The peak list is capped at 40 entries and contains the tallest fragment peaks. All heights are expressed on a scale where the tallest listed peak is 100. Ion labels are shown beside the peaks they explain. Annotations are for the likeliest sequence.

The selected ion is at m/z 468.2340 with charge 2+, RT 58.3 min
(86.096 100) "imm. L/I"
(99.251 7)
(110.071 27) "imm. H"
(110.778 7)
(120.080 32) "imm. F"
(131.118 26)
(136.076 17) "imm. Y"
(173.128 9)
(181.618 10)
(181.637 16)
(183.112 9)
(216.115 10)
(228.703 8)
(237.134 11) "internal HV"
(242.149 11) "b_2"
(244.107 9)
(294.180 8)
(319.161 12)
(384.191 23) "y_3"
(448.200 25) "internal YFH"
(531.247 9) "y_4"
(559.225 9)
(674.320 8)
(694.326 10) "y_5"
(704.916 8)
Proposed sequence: LQYFHVE (0.85)
Mods: none
Calculated monoisotopic mass: 934.4549 Da
Explained intensity: 63%
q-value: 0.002
Termini: one end was not made by the enzyme
Order taken from the database: L1-Q2, H5-E7

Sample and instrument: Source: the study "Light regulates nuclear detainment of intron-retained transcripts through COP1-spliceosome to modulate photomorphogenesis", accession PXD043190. The sample derives from Arabidopsis thaliana. Conditions of this sample: genotype: DCS2 overexpression (YFP tag); treatment: immunoprecipitation bait DCS2 (YFP tag). Proteolysis: trypsin. The mass spectrometer used was Orbitrap Fusion, with HCD as the fragmentation method.